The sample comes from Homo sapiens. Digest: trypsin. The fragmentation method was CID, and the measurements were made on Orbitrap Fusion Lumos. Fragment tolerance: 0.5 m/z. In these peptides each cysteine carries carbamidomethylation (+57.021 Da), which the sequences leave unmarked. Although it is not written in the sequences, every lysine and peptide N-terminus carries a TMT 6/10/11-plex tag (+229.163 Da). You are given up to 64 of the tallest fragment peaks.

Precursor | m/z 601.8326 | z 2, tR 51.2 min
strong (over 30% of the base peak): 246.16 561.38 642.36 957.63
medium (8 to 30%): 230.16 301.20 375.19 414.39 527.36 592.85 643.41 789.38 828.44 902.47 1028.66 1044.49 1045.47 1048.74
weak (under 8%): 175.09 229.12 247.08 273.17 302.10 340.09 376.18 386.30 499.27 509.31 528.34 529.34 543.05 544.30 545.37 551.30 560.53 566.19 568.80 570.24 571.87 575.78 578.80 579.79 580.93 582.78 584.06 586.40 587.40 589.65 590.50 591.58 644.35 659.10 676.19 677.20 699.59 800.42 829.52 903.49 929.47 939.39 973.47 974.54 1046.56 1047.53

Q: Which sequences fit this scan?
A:
#1 AILDGEEAR	confident

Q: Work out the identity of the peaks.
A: y1 175.09, y2-17 229.12, y2 246.16, a1 273.17, b1 301.20, y3 375.19, y3 13C 376.18, a2 386.30, b2 414.39, b3 527.36, b3 13C 528.34, y5-17 544.30, y5 561.38, precursor-18^2 592.85, b4 642.36, b4 13C 643.41, y6 676.19, y6 13C 677.20, y7 789.38, a6 800.42, b6 828.44, b6 13C 829.52, y8 902.47, y8 13C 903.49, a7 929.47, b7 957.63, b8 1028.66

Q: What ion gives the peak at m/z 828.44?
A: Ion b6 is the peak at m/z 828.44: the first 6 residues (AILDGE), charge 1+.